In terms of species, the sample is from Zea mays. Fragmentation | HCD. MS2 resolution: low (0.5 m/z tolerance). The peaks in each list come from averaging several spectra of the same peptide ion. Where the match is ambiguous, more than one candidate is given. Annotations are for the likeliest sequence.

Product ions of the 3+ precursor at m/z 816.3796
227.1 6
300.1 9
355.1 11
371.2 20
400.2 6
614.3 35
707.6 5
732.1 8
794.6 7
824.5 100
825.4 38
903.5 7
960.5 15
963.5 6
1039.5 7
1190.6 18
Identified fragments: 371.2 y(3), 614.3 y(6), 824.5 y(8), 963.5 b(9), 732.1 b(7)-NH3, 825.4 y(8) 13C
Leading candidate: M(ox)SNDDGLVDEDTTDVPISGVPVR (confidence 0.60)